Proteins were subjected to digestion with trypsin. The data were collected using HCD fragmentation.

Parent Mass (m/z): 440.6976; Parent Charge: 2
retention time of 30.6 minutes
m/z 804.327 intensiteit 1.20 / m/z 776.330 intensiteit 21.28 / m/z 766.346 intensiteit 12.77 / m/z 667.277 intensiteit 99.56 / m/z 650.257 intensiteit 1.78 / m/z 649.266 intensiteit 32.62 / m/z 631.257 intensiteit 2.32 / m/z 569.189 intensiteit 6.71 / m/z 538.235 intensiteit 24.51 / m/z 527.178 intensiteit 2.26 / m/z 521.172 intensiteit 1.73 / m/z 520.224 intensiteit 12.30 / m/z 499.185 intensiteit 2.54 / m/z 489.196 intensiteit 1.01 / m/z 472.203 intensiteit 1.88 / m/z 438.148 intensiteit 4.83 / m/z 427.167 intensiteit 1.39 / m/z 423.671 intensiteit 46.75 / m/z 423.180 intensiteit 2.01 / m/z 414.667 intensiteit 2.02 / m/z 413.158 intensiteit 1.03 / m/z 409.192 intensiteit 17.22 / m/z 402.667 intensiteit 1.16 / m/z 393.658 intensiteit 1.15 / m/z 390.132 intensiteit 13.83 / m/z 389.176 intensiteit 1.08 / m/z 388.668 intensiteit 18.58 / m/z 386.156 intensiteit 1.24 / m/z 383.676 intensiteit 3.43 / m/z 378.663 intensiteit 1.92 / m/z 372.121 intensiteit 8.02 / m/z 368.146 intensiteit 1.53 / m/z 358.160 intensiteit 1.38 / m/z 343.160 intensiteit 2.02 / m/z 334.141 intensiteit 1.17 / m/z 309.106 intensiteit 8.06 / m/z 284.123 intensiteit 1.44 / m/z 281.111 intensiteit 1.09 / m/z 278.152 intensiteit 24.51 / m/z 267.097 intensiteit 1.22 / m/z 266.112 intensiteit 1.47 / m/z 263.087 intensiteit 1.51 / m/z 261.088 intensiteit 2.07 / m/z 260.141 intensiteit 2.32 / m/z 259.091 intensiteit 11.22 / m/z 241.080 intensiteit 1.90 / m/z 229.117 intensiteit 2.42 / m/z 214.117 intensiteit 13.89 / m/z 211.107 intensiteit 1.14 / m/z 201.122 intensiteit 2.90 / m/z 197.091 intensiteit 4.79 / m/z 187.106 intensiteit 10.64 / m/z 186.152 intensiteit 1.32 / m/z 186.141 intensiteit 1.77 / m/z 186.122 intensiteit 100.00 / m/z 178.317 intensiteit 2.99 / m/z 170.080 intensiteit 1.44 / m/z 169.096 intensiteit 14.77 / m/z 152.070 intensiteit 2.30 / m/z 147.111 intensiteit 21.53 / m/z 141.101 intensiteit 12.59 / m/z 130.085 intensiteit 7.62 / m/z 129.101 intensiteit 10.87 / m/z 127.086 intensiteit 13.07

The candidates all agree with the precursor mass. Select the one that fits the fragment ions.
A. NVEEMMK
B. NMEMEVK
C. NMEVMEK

The answer is A, NVEEMMK.

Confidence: very strong, 99%
Matched peaks:
186.12: a2
667.28: y5
649.27: y5-H2O
278.15: y2
538.24: y4
147.11: y1
409.19: y3
214.12: b2
390.13: int(EEM)
766.35: y6
520.22: y4-H2O
259.09: int(EE)
129.10: y1-H2O
372.12: int(EEM-H2O)
130.09: y1-NH3
197.09: b2-NH3
383.68: y6²⁺
201.12: int(VE-CO)
229.12: int(VE)
260.14: y2-H2O
261.09: int(EM)
343.16: b3
241.08: int(EE-H2O)
472.20: b4
650.26: y5-NH3
521.17: int(EEMM)
263.09: int(MM)
358.16: int(VEE)
334.14: y5²⁺
211.11: int(VE-H2O)
489.20: int(VEEM)